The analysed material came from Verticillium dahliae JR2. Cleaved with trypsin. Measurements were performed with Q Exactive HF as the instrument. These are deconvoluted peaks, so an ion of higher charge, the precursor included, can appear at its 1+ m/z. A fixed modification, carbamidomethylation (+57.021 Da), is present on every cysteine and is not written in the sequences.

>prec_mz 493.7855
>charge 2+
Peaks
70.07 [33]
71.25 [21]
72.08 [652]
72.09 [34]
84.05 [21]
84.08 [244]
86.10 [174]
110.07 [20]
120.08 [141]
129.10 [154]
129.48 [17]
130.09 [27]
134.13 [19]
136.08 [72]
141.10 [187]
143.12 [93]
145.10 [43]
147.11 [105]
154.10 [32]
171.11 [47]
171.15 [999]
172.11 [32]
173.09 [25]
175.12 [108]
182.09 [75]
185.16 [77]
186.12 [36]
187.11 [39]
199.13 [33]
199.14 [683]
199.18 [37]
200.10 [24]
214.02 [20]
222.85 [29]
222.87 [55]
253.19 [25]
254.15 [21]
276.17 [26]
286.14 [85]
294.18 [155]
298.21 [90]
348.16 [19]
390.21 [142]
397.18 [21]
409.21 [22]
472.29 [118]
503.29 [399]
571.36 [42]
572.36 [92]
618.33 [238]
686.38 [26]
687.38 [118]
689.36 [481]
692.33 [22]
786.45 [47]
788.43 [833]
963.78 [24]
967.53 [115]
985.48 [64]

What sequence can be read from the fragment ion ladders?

The uncharged mass of the precursor at m/z 493.7855 (2+) is 985.556 Da.

y-ion series, C-terminus onward, starting at 19.018 (water plus a proton):
y1 175.12: +156.10 = R
y2 276.17: +101.05 = T
y ion 390.21: +114.04 = maybe N, or G + G
y ion 503.29: +113.08 = L/I
y ion 618.33: +115.04 = D
y ion 689.36: +71.03 = A
y ion 788.43: +99.07 = V
What is left from the last y ion to MH+: 198.13 = maybe V + V

Reading from the N-terminal end, the b series starts at a proton (1.007):
b2 199.14: +198.13 = maybe V + V
b3 298.21: +99.07 = V

Putting the steps together: <198.13>VADL<114.04>TR. This is not a full sequence. L = Leu or Ile.

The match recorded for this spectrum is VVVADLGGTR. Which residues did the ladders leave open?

VV weighs 198.137, for the gap of 198.13.
GG weighs 114.043, for the gap of 114.04.
Its calculated mass is 985.556 Da, and the precursor gives 985.556.

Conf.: confident, 99%
Peak identities:
m/z 171.15: a2
m/z 788.43: y8
m/z 199.14: b2
m/z 72.08: imm. V
m/z 689.36: y7
m/z 503.29: y5
m/z 618.33: y6
m/z 86.10: imm. L/I
m/z 390.21: y4
m/z 175.12: y1
m/z 143.12: VA-28 internal
m/z 298.21: b3
m/z 286.14: VAD internal
m/z 171.11: VA internal
m/z 276.17: y2